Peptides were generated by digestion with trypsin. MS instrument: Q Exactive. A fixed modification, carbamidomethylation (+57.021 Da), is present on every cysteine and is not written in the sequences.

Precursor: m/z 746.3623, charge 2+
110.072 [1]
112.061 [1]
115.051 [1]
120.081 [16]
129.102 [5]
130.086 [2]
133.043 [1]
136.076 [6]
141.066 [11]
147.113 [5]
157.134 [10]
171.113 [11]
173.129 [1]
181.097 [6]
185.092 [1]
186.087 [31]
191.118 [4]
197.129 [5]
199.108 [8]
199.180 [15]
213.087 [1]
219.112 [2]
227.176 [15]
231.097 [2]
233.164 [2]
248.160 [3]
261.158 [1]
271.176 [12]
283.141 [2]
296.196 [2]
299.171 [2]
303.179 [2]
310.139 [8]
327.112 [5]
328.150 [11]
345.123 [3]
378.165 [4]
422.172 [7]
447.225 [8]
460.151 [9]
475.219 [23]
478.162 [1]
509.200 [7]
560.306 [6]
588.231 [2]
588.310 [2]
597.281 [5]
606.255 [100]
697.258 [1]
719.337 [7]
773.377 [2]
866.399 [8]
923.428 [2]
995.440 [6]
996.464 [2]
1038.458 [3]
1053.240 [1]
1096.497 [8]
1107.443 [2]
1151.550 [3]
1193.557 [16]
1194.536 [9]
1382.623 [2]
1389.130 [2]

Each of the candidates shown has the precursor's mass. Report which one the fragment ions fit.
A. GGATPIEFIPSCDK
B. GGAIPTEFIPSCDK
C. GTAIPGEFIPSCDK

Option B. For the b and y ions, the match counts are 10 for A, 14 for B and 8 for C.

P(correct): 0.99
What each peak is:
* 115.051 = b2
* 120.081 = imm. F
* 129.102 = y1-H2O
* 130.086 = y1-NH3
* 133.043 = imm. C(cam)
* 147.113 = y1
* 171.113 = internal PT-CO
* 181.097 = internal PT-H2O
* 185.092 = internal PS
* 186.087 = b3
* 199.108 = internal PT
* 213.087 = internal TE-H2O
* 231.097 = internal TE
* 233.164 = internal FI-CO
* 261.158 = internal FI
* 271.176 = a4
* 299.171 = b4
* 310.139 = internal PTE-H2O
* 327.112 = internal PSC-H2O
* 328.150 = internal PTE
* 345.123 = internal PSC
* 378.165 = internal TEF
* 422.172 = y3
* 460.151 = internal PSCD
* 475.219 = internal PTEF
* 509.200 = y4
* 597.281 = y10++
* 606.255 = y5
* 719.337 = y6
* 773.377 = b8
* 866.399 = y7
* 995.440 = y8
* 1096.497 = y9
* 1193.557 = y10